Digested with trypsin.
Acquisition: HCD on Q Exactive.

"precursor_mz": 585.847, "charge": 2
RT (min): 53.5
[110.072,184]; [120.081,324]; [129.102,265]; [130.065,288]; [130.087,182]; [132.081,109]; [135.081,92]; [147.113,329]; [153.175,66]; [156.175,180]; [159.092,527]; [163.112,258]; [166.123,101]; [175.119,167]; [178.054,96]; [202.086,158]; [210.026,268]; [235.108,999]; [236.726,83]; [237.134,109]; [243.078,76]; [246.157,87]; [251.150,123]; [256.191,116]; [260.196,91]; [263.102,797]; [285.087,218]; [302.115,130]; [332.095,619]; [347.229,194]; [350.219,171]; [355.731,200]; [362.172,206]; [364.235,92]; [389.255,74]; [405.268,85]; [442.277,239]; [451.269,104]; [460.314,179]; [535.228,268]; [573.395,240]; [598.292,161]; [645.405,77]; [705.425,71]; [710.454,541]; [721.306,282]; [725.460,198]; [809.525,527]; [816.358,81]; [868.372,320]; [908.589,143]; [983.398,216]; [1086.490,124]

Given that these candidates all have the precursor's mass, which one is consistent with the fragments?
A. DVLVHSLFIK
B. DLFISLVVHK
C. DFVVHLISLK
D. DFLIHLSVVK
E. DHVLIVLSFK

C: DFVVHLISLK. How many b and y ions match? 2 for A, 1 for B, 13 for C, 3 for D and 1 for E.

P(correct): 0.99
Matched peaks: a2 at 235.11 | b2 at 263.10 | y6 at 710.45 | y7 at 809.53 | y1 at 147.11 | immonium F at 120.08 | y1-18 at 129.10 | y5 at 573.40 | b3 at 362.17 | y6(2+) at 355.73 | y3 at 347.23 | immonium H at 110.07 | y1-17 at 130.09 | y4 at 460.31 | internal VHL at 350.22 | b5 at 598.29 | y8 at 908.59 | internal HL at 251.15 | internal VH at 237.13 | internal HLIS at 451.27 | internal HLI at 364.24 | y2 at 260.20 | y7(2+) at 405.27